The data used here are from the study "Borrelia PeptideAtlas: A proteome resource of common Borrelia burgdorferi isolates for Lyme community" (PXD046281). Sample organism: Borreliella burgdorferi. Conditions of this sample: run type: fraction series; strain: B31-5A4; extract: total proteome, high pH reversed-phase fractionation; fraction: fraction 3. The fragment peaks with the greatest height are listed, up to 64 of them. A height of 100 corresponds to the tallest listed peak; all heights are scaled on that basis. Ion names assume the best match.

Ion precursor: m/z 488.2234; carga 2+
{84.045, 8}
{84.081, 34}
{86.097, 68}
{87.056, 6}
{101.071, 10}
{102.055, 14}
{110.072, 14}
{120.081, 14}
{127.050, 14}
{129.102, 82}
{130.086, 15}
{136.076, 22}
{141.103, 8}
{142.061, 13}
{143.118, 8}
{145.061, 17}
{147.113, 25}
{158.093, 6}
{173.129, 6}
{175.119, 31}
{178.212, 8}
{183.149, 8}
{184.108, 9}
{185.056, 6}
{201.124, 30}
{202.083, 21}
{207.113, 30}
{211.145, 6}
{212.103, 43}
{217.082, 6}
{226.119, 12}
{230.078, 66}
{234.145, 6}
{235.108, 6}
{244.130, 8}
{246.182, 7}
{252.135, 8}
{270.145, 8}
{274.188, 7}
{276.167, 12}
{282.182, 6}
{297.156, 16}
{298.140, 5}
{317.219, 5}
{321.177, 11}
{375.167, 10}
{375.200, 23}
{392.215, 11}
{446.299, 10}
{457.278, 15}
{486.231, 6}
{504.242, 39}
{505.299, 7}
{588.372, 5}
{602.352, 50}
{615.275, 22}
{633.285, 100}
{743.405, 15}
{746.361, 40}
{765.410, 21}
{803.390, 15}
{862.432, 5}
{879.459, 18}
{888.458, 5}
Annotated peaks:
mz,ion
84.05,E-H2O immonium
84.08,K-NH3 immonium
86.10,L/I immonium
87.06,N immonium
102.06,E immonium
129.10,y(1)-H2O
130.09,y(1)-NH3
147.11,y(1)
201.12,a(2)
244.13,y(2)-NH3
375.20,y(3)
486.23,y(4)-H2O
504.24,y(4)
615.28,y(5)-H2O
633.29,y(5)
Candidates:
1. IN[Deamidated]NEENNK (moderate)
2. INN[Deamidated]EENNK (very low)